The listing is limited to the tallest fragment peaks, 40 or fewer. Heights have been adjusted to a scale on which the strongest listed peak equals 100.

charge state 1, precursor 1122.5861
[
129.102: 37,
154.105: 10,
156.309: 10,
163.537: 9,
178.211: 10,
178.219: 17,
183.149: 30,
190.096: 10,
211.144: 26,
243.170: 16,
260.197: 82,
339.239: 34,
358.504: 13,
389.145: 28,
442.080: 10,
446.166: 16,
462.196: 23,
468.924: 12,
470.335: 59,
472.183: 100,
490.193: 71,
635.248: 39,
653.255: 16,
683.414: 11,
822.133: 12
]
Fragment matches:
  183.15 internal-PI-CO
  211.14 internal-PI
  260.20 y2
  339.24 internal-PIK
  389.15 b3
  462.20 a4
  470.34 y4
  472.18 b4-H2O
  490.19 b4
  635.25 b5-H2O
  653.26 b5
Call: (pyro)-QYNTYPIKL (prob. 0.99)
Modifications: cyclisation to pyroglutamate on the N-terminus | Formula: C54H79N11O15 | Calculated monoisotopic mass: 1121.5757 Da | Precursor mass error: +2.8 ppm | Explained intensity: 72% | Cleavages seen: 4 of 8 | Protein: Protein transport protein Sec61 subunit alpha isoform 1 (SEC61A1, P61619) | Species: Homo sapiens | Order taken from the database: Q1-N3, P6-I7, K8-L9

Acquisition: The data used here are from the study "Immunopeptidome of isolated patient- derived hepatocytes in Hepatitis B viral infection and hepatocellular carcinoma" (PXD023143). Sample from Homo sapiens. Experimental condition: extract: HLA-I bound peptides (immunoprecipitation). Enzyme field: none; sample not digested. The spectra come from Orbitrap Fusion Lumos, and fragmentation was by HCD.